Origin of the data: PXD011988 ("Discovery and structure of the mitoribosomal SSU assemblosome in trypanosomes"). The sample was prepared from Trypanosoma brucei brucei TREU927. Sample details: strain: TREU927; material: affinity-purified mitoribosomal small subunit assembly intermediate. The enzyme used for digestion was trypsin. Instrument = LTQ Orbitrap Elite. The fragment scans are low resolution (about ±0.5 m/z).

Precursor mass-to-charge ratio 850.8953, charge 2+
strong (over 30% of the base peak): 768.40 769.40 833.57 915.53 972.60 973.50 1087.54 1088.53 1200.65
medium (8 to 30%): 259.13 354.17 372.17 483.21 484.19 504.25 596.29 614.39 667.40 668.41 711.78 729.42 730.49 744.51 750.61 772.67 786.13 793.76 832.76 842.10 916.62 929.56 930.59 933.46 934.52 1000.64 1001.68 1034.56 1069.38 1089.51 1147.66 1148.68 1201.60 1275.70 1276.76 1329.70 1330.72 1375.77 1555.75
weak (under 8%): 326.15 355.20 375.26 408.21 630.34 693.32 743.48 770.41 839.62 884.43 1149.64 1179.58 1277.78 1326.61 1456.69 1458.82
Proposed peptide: ELEELDGFTYEEVK
How sure: confident, 99%
Alternative assignments: none close
PTMs: none | Calculated monoisotopic mass: 1699.7829 Da | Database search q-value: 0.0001 | From protein: tRNA pseudouridine synthase A, putative (Tb10.70.0780, Q38AZ7) | Position in protein: 614-627 | Organism: Trypanosoma brucei | Neutral mass: 1699.776 Da | Order not shown by the fragments: E1-L2, E12-K14
Fragment matches: b3-H2O+ = 354.17, b3+ = 372.17, y3+ = 375.26, b4-H2O+ = 483.21, b4-H2O+ isotope = 484.19, y4+ = 504.25, b5-H2O+ = 596.29, b5+ = 614.39, y5+ = 667.40, y5+ isotope = 668.41, b6+ = 729.42, b6+ isotope = 730.49, y6+ = 768.40, y6+ isotope = 769.40, precursor-H2O++ = 842.10, y7+ = 915.53, y7+ isotope = 916.62, b8+ = 933.46, b8+ isotope = 934.52, y8+ = 972.60, y8+ isotope = 973.50, b9+ = 1034.56, y9+ = 1087.54, y9+ isotope = 1088.53, b10-H2O+ = 1179.58, y10+ = 1200.65, y10+ isotope = 1201.60, b11+ = 1326.61, y11+ = 1329.70, y11+ isotope = 1330.72, y12+ = 1458.82